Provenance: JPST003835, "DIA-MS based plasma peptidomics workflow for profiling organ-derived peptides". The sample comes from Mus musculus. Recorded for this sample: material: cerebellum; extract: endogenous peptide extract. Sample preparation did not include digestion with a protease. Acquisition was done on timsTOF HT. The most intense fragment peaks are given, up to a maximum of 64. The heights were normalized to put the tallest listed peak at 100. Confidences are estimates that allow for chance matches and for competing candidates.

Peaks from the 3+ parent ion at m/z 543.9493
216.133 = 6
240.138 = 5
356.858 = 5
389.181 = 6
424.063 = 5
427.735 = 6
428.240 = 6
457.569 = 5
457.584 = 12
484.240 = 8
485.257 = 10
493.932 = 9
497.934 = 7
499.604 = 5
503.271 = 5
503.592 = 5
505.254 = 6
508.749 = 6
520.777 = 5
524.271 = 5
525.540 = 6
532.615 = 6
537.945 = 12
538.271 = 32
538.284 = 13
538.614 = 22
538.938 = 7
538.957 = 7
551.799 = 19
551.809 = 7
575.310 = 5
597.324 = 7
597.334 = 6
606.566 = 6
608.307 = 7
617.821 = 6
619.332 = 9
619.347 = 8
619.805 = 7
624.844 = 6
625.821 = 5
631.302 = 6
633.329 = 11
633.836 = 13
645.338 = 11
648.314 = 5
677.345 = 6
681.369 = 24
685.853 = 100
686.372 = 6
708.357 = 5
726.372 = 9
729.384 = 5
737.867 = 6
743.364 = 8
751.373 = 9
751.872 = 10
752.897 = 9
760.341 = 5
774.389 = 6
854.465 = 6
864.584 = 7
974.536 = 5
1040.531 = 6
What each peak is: y4 484.240; y5 +L 597.324; y6 +E 726.372; y7 +K 854.465; y7^2+ 427.735; y11^2+ 685.853; y11^3+ 457.569; y12^2+ +M 751.373; b4 485.257; b5 +Y 648.314; b11^2+ 681.369; y6-H2O 708.357; y11-NH3^2+ 677.345; b8-NH3^2+ 508.749; b10-H2O^2+ 608.307; precursor-H2O^3+ 537.945; precursor-NH3^3+ 538.271; int SK 216.133; int PQY 389.181; int PQYQK 645.338; y7^2+ 13C 428.240; precursor-H2O^3+ 13C 538.284; precursor-H2O^3+ 13C2 538.614; y12^2+ 13C 751.872
Interpretation: KMPQYQKELSKYS
ID confidence: very strong, 99%
PTMs: none | Error: +1.7 ppm | Matched intensity: 54% | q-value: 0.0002 | Organism: Mus musculus | Observed mass: 1628.826 Da | Residues the ladder does not order: P3-Q4, S10-K11, Y12-S13